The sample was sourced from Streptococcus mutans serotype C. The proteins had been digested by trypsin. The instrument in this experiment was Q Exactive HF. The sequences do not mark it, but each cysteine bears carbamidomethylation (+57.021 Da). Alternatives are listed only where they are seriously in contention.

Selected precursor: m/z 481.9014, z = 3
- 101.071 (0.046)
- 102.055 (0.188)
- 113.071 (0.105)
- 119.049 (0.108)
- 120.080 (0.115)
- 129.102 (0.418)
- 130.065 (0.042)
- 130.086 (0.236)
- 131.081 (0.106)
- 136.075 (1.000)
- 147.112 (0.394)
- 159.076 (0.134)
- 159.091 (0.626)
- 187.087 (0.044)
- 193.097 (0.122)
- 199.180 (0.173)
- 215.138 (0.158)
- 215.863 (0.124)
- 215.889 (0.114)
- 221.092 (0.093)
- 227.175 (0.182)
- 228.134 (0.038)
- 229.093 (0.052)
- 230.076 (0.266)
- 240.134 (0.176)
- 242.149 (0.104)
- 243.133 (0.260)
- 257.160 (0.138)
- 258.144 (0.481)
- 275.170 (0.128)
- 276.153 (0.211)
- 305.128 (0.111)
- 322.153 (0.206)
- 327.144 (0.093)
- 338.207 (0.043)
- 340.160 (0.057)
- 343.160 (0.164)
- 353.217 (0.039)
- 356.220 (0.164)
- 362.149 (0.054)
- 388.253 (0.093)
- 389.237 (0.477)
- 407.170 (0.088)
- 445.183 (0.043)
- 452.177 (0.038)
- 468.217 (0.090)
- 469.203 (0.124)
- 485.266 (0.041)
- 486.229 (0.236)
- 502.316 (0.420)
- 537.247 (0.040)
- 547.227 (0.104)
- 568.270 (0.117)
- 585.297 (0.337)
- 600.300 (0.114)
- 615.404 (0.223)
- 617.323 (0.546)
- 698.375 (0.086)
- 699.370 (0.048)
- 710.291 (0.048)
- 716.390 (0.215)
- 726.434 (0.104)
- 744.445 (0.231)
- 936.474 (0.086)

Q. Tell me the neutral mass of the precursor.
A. 1442.682 Da; that is (m/z − 1.00728) times 3.

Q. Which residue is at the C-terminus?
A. Lysine, symbol K.

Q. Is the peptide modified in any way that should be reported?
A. No, there is none to report.

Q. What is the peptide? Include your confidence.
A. GTWYGYVDNLQK
P(correct): 99%

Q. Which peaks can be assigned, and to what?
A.
ion	m/z
y1	147.112
y2	275.170
y3	388.253
y5	617.323
y6	716.390
y8	936.474
b2	159.076
y1-H2O	129.102
y1-NH3	130.086
y2-H2O	257.160
y2-NH3	258.144
y4-NH3	485.266
y5-NH3	600.300
y6-H2O	698.375
y6-NH3	699.370
b3-H2O	327.144
b5-H2O	547.227
b6-H2O	710.291
a2	131.081
internal YG-CO	193.097
internal YG	221.092
internal NL	228.134
internal DN	230.076
internal LQ	242.149
internal DNL	343.160
internal WYG	407.170
Q immonium	101.071
Y immonium	136.075
W immonium	159.091
Further peaks fit a co-eluting peptide: NNKEVLELILEK, charge 3, m/z 481.28; its peaks: b2 229.093, y2 276.153, y3 389.237, b4 486.229, b5 585.297, y5 615.404, y6 744.445